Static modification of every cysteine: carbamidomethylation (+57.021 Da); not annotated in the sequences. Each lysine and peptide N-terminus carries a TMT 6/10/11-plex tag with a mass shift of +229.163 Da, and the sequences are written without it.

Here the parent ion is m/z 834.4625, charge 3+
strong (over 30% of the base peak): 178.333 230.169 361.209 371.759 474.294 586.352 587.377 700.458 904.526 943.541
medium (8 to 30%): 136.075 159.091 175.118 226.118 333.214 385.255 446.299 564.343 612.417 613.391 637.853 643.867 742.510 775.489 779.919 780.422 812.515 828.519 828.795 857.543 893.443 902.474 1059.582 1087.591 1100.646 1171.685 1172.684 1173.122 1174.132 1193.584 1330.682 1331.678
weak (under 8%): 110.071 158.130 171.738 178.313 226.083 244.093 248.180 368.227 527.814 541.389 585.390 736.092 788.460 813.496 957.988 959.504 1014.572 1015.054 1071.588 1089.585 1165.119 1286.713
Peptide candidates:
* MILIQDGSQN(deam)TNVDKPLR [0.98]
Mods: deamidation on N10 | Formula: C102[13C]8H187N27[15N]2O34S | Monoisotopic mass: 2500.3725 Da | Mass error: -2.7 ppm | Share of listed intensity explained: 65% | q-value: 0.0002 | Organism: Homo sapiens | Neutral mass: 2500.366 Da | Order not fixed by the main ion series: G7-S8, T11-V13, P16-L17
Ions assigned:
y8^2: 586.352
y4^2: 371.759
b3: 587.377
tag ion: 230.169
b4: 700.458
b2: 474.294
b1: 361.209
b6: 943.541
y12^2 iso1: 780.422
y1: 175.118
y3: 385.255
y12^2: 779.919
y4: 742.510
prec-17^3: 828.795
y9^2: 643.867
y8 iso1: 1172.684
b10 iso1: 1331.678
b10: 1330.682
y8: 1171.685
b5: 828.519
b8: 1087.591
a1: 333.214
y5: 857.543
a2: 446.299
internal-QD: 244.093
y3-17: 368.227
y9: 1286.713

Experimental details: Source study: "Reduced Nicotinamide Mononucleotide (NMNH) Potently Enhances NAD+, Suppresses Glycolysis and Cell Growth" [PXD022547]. Material from Homo sapiens was analysed. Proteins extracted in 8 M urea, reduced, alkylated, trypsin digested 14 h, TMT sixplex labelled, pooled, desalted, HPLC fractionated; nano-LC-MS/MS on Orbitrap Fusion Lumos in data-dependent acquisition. Recorded for this sample: material: cultured cells. enzyme=trypsin. Instrument and fragmentation method: Orbitrap Fusion Lumos, HCD.